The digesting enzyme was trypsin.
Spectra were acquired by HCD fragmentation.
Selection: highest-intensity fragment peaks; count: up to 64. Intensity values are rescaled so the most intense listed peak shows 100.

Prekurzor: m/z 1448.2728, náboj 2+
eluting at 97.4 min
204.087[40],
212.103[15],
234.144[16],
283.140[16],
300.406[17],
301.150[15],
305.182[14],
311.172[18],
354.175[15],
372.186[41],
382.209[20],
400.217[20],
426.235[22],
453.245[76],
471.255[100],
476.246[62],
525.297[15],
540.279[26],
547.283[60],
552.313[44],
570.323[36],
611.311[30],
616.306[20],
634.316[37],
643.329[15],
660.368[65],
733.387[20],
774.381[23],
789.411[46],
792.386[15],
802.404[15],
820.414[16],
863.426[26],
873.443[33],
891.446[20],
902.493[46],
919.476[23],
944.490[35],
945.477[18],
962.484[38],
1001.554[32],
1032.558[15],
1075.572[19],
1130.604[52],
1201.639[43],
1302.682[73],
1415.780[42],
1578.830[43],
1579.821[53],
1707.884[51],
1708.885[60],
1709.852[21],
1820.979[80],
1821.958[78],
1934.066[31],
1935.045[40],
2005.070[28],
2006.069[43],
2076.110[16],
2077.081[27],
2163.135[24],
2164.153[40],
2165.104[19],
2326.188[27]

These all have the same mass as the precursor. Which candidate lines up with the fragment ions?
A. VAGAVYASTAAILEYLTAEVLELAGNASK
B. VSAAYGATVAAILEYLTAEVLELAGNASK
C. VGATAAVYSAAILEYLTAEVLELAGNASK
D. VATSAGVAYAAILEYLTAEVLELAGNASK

C = VGATAAVYSAAILEYLTAEVLELAGNASK. Totals of matched b and y ions: 22 for A, 22 for B, 28 for C and 22 for D.

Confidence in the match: very strong
Peak annotations:
ion	m/z
y2	234.144
internal-GATA	301.150
y3	305.182
b4-H2O	311.172
b5-H2O	382.209
b5	400.217
b6-H2O	453.245
b6	471.255
y5	476.246
y6	547.283
b7-H2O	552.313
b7	570.323
y7-NH3	643.329
y7	660.368
b8	733.387
y8	789.411
b9-H2O	802.404
b9	820.414
b10-H2O	873.443
b10	891.446
y9	902.493
b11-H2O	944.490
b11	962.484
y10	1001.554
b12	1075.572
y11	1130.604
y12	1201.639
y13	1302.682
y14	1415.780
y15	1578.830
y15+i	1579.821
y16	1707.884
y16+i	1708.885
y17	1820.979
y18	1934.066
y19	2005.070
y19+i	2006.069
y20	2076.110
y21	2163.135
y21+i	2164.153
y22	2326.188